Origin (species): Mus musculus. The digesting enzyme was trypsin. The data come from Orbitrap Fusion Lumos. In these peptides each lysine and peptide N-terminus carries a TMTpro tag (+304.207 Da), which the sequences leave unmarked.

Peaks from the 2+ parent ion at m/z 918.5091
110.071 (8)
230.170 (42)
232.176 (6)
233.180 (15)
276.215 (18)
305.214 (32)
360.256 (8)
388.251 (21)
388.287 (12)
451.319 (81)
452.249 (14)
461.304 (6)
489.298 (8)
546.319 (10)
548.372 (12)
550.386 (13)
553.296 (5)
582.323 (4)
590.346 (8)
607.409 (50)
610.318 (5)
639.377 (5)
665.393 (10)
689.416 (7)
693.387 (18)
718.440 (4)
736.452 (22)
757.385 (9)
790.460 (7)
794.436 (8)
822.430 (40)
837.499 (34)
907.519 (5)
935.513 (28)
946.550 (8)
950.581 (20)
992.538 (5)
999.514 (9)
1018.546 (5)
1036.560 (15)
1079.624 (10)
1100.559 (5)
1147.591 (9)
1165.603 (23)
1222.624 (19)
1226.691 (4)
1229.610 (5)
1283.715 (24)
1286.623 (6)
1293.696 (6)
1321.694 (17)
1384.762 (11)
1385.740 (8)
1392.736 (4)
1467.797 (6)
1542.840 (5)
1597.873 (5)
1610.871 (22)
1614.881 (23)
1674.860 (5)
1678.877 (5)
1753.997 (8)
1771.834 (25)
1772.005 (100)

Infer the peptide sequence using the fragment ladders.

In neutral form, the 2+ precursor at m/z 918.5091 has a mass of 1835.004 Da.

From a start of water plus a proton (19.018), the y ions read from the C-terminal end:
y1 451.319: +432.301 = K(+304.21)
y2 550.386: +99.067 = V
y3 607.409: +57.023 = G
y4 736.452: +129.043 = E
y5 837.499: +101.047 = T
y6 950.581: +113.082 = L/I
y7 1079.624: +129.043 = E
y8 1226.691: +147.067 = F
y9 1283.715: +57.024 = G
y10 1384.762: +101.047 = T
Between the last y ion and the whole peptide (MH+): 451.25 = M(+15.99) with the terminal +304.21

Take a proton (1.007) as the start and read the b series from the N-terminus:
b1 452.249: +451.242 = M(+15.99) with the terminal +304.21
b2 553.296: +101.047 = T
b3 610.318: +57.022 = G
b4 757.385: +147.067 = F
b6 999.514: +242.129 = possibly E + L/I (order not shown)
b7 1100.559: +101.045 = T
b8 1229.610: +129.051 = E
b9 1286.623: +57.013 = G
How far from the last b ion to MH+ minus water? 531.38 = possibly K(+304.21) + V (order not shown)

The match is M[Oxidation]TGFELTEGVK (calculated mass 1835.000 Da). The mass differences alone cannot distinguish L from I.

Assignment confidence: secure
Annotation: 305.21 = tag ion, 451.32 = y1, 452.25 = b1, 489.30 = b2-CH4SO, 546.32 = b3-CH4SO, 550.39 = y2, 553.30 = b2, 582.32 = a3, 607.41 = y3, 610.32 = b3, 693.39 = b4-CH4SO, 718.44 = y4-H2O, 736.45 = y4, 757.39 = b4, 822.43 = b5-CH4SO, 837.50 = y5, 935.51 = b6-CH4SO, 950.58 = y6, 999.51 = b6, 1036.56 = b7-CH4SO, 1079.62 = y7, 1100.56 = b7, 1165.60 = b8-CH4SO, 1222.62 = b9-CH4SO, 1226.69 = y8, 1229.61 = b8, 1283.72 = y9, 1286.62 = b9, 1321.69 = b10-CH4SO, 1384.76 = y10